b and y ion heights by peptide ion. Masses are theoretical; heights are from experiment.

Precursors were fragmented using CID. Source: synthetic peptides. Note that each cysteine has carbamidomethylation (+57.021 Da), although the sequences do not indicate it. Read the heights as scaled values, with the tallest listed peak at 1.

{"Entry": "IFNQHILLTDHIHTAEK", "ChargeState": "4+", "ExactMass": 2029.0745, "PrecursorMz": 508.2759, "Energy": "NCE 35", "mz": [639.671, 590.648, 585.299, 490.290, 233.466, 582.804, 261.160, 764.418, 433.748, 464.261, 695.888, 418.225, 377.206, 598.327, 444.907, 753.404, 293.153, 482.602, 375.203, 666.857, 866.488, 526.262, 426.566, 347.193, 349.695, 320.664, 528.288, 723.399, 835.442, 503.261, 828.447, 1051.517, 448.240, 147.113, 276.155, 791.928, 979.572, 842.452, 174.100, 195.771, 317.495], "rel_int": [1.00, 0.97, 0.24, 0.15, 0.13, 0.10, 0.07, 0.07, 0.04, 0.04, 0.04, 0.04, 0.03, 0.02, 0.02, 0.02, 0.02, 0.02, 0.01, 0.01, 0.01, 0.01, 0.01, 0.01, 0.01, 0.01, 0.01, 0.01, 0.01, 0.01, 0.01, 0.01, 0.01, 0.01, 0.01, 0.01, 0.01, 0.01, 0.01, 0.01, 0.01], "ion": ["y16³⁺", "y15³⁺", "y5", "b8²⁺", "y6³⁺", "y10²⁺", "b2", "y13²⁺", "b7²⁺", "y12³⁺", "y12²⁺", "y7²⁺", "b6²⁺", "b10²⁺", "b11³⁺", "b6", "y5²⁺", "b12³⁺", "b3", "b11²⁺", "b7", "y9²⁺", "y11³⁺", "y3", "y6²⁺", "b5²⁺", "b13³⁺", "b12²⁺", "y7", "b4", "y14²⁺", "y9", "y4", "y1", "y2", "b13²⁺", "b8", "b14²⁺", "y3²⁺", "y5³⁺", "y8³⁺"]}

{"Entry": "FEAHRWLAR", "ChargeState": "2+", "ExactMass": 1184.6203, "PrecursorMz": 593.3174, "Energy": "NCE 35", "mz": [455.262, 1011.516, 545.319, 641.315, 506.262, 175.119, 485.214, 940.479, 277.118, 519.783, 419.743, 359.240, 348.155, 470.743, 246.156, 827.395, 351.214, 701.421, 414.201, 909.517, 321.161, 838.479, 273.163, 243.111, 1038.559], "rel_int": [1.00, 0.31, 0.30, 0.13, 0.11, 0.10, 0.08, 0.07, 0.07, 0.05, 0.05, 0.04, 0.04, 0.04, 0.04, 0.03, 0.03, 0.03, 0.03, 0.01, 0.01, 0.01, 0.01, 0.01, 0.01], "ion": ["y7²⁺", "b8", "y4", "b5", "b8²⁺", "y1", "b4", "b7", "b2", "y8²⁺", "y6²⁺", "y3", "b3", "b7²⁺", "y2", "b6", "y5²⁺", "y5", "b6²⁺", "y7", "b5²⁺", "y6", "y4²⁺", "b4²⁺", "y8"]}

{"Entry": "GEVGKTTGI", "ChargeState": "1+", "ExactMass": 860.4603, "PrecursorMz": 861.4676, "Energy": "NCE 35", "mz": [572.304, 673.352, 675.404, 730.373, 471.256, 576.335, 519.314, 343.161, 286.140, 391.219, 804.446], "rel_int": [1.00, 0.97, 0.87, 0.59, 0.54, 0.54, 0.15, 0.12, 0.05, 0.02, 0.01], "ion": ["b6", "b7", "y7", "b8", "b5", "y6", "y5", "b4", "b3", "y4", "y8"]}

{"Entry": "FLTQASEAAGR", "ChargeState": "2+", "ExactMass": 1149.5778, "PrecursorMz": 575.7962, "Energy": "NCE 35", "mz": [890.433, 590.289, 445.720, 661.326, 789.385, 261.160, 374.215, 561.303, 503.257, 362.207, 232.140, 303.178, 919.452, 490.266, 777.378, 848.415, 648.335, 502.262, 976.473, 395.196, 1003.517, 175.119, 331.167, 252.132], "rel_int": [1.00, 0.93, 0.87, 0.81, 0.42, 0.28, 0.27, 0.25, 0.23, 0.17, 0.17, 0.15, 0.14, 0.10, 0.09, 0.08, 0.06, 0.04, 0.03, 0.03, 0.02, 0.01, 0.01, 0.01], "ion": ["y9", "y6", "y9²⁺", "y7", "y8", "b2", "y4", "b5", "y5", "b3", "y2", "y3", "b9", "b4", "b7", "b8", "b6", "y10²⁺", "b10", "y8²⁺", "y10", "y1", "y7²⁺", "y5²⁺"]}

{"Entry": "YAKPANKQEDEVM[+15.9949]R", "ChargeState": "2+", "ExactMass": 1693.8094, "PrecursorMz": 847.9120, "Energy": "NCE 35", "mz": [1332.621, 666.814, 730.862, 1145.559, 550.265, 922.393, 773.430, 1050.488, 665.292, 1030.532, 1164.531, 794.335, 766.380, 1274.601, 645.336, 1235.568, 421.223, 363.203, 1373.670, 531.293, 582.769, 1520.705, 901.489, 618.288, 322.154, 460.255, 760.856, 687.338, 1460.716, 637.804, 451.248, 525.748, 573.283, 1531.753], "rel_int": [1.00, 0.68, 0.62, 0.48, 0.37, 0.17, 0.14, 0.12, 0.11, 0.10, 0.10, 0.10, 0.08, 0.07, 0.06, 0.06, 0.06, 0.04, 0.04, 0.03, 0.03, 0.03, 0.03, 0.02, 0.01, 0.01, 0.01, 0.01, 0.01, 0.01, 0.01, 0.01, 0.01, 0.01], "ion": ["y11", "y11²⁺", "y12²⁺", "b10", "y4", "y7", "b7", "y8", "y5", "b9", "y9", "y6", "y13²⁺", "b11", "b6", "y10", "y3", "b3", "b12", "b5", "y9²⁺", "b13", "b8", "y10²⁺", "y2", "b4", "b13²⁺", "b12²⁺", "y12", "b11²⁺", "b8²⁺", "y8²⁺", "b10²⁺", "y13"]}

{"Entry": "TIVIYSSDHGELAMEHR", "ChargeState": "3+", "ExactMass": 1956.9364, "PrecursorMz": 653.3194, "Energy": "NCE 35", "mz": [872.410, 822.875, 766.333, 823.890, 684.802, 641.286, 314.207, 215.139, 540.256, 572.261, 427.292, 643.298, 590.355, 597.770, 601.788, 892.420, 441.220, 312.178, 756.382, 378.695, 537.267, 1079.505, 879.446, 942.446, 1202.569, 677.387, 693.849, 322.153, 759.369, 286.634, 764.419, 471.727, 443.216, 658.330, 1315.653, 1073.526, 1016.505, 1386.690, 221.114, 885.425, 1646.773, 1194.532, 1517.730, 1368.596, 1281.564], "rel_int": [1.00, 0.41, 0.41, 0.15, 0.12, 0.07, 0.07, 0.06, 0.04, 0.04, 0.03, 0.03, 0.02, 0.02, 0.01, 0.01, 0.01, 0.01, 0.01, 0.01, 0.01, 0.01, 0.01, 0.01, 0.01, 0.01, 0.01, 0.01, 0.01, 0.01, 0.01, 0.01, 0.01, 0.01, 0.01, 0.01, 0.01, 0.01, 0.01, 0.01, 0.01, 0.01, 0.01, 0.01, 0.01], "ion": ["y15²⁺", "y14²⁺", "y13²⁺", "b15²⁺", "y12²⁺", "y11²⁺", "b3", "b2", "y9²⁺", "y4", "b4", "y5", "b5", "y10²⁺", "b11²⁺", "b16²⁺", "y3", "y2", "y6", "y6²⁺", "b10²⁺", "y9", "b8", "y8", "b11", "b6", "b13²⁺", "y5²⁺", "b14²⁺", "y4²⁺", "b7", "y8²⁺", "y7²⁺", "b12²⁺", "b12", "b10", "b9", "b13", "y3²⁺", "y7", "b15", "y10", "b14", "y12", "y11"]}